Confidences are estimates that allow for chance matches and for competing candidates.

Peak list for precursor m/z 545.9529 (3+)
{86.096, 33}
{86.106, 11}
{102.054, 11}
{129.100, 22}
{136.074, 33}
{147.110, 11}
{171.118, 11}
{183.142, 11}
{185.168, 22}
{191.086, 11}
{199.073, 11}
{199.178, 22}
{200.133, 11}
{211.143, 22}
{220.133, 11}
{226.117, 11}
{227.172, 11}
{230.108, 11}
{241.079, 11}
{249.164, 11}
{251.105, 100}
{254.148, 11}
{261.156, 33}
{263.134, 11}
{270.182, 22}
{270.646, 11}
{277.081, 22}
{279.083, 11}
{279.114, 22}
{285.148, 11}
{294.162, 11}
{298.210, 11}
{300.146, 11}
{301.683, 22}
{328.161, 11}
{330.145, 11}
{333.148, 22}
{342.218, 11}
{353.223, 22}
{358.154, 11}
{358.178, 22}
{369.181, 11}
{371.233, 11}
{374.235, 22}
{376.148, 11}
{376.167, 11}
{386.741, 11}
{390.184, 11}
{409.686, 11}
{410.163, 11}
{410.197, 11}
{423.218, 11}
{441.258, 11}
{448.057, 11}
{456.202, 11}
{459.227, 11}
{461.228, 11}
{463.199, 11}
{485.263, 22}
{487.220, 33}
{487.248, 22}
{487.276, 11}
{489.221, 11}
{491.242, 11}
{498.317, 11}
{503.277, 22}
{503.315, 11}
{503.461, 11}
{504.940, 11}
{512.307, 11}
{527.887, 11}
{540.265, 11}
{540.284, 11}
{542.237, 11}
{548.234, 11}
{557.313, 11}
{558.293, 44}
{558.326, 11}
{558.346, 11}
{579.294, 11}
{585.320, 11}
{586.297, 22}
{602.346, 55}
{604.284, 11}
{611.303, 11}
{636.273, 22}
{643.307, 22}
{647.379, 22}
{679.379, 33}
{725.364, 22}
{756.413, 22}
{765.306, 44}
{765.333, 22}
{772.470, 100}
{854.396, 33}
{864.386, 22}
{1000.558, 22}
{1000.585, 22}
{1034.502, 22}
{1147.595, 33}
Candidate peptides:
1) DYPLM[Oxidation]EVGIVELNK (99%)
PTMs: oxidation on M5; Molecular formula: C73H118N16O24S; Explained intensity: 44%; Bonds covered: 10 of 13; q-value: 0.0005; Order taken from the database: D1-Y2, G8-I9, N13-K14
Fragment ions:
261.156 y2
374.235 y3
503.277 y4
602.346 y5
301.683 y5++
772.470 y7
1000.558 y9
1147.595 y10
679.379 y12++
376.148 b3
636.273 b5
765.306 b6
864.386 b7
1034.502 b9
129.100 y1-H2O
485.263 y4-H2O
585.320 y5-NH3
251.105 a2
540.265 prec-NH3+++
270.182 VGI internal
358.178 PLM[Oxidation] internal
487.220 PLM[Oxidation]E internal
643.307 PLM[Oxidation]EVG internal
86.096 L/I immonium
102.054 E immonium
136.074 Y immonium

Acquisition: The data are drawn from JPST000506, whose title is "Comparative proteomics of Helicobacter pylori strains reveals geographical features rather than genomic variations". Conditions of this sample: organism: Helicobacter pylori. The enzyme used for digestion was trypsin.